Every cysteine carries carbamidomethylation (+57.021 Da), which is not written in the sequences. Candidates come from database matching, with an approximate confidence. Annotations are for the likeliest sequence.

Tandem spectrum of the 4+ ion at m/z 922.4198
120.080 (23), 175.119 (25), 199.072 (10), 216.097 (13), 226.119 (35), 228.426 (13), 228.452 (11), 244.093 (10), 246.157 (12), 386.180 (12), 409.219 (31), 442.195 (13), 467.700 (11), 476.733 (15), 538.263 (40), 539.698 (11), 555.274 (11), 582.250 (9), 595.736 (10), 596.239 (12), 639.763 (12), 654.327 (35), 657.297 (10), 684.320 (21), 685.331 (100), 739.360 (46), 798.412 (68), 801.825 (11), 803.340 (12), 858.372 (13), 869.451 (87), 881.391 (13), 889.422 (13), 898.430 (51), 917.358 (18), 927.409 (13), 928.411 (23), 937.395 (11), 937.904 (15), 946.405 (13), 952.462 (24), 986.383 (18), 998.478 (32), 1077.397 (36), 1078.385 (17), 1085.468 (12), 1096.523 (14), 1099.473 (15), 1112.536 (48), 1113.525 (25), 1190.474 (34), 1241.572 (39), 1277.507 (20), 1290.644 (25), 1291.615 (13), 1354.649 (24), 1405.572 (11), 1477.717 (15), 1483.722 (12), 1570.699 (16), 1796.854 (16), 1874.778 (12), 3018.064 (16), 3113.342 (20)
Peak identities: imm. F at 120.080 | y1 at 175.119 | int. SQ at 216.097 | int. PQ at 226.119 | int. EN at 244.093 | y2 at 246.157 | b3 at 386.180 | y3 at 409.219 | int. PQSE at 442.195 | y4 at 538.263 | int. PQSEL at 555.274 | b10++ at 595.736 | b10++ isotope at 596.239 | int. PQSELE at 684.320 | y5 at 685.331 | y6 at 798.412 | b15-H2O++ at 801.825 | b16-H2O++ at 858.372 | y7 at 869.451 | y15-H2O++ at 889.422 | y15++ at 898.430 | b8 at 917.358 | b18-H2O++ at 937.395 | b18-NH3++ at 937.904 | b18++ at 946.405 | y8 at 998.478 | b9 at 1077.397 | y9 at 1112.536 | b10 at 1190.474 | y10 at 1241.572 | b11 at 1277.507 | y11 at 1354.649 | b12 at 1405.572 | y12 at 1483.722 | b18-NH3 at 1874.778
Ranked matches:
* TFHEASEDCISQGGTLGTPQSELENEALFEYAR (0.99)
Modifications: only the fixed ones | Precursor error: +0.6 ppm | Cleavages seen: 19 of 32 | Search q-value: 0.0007 | Observed mass: 3685.650 Da

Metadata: The analysed material came from Rattus norvegicus. Sample details: material: decellularized polycaprolactone fiber reinforced biotube. Proteins were subjected to digestion with trypsin. Fragmentation: HCD; instrument: Orbitrap Fusion.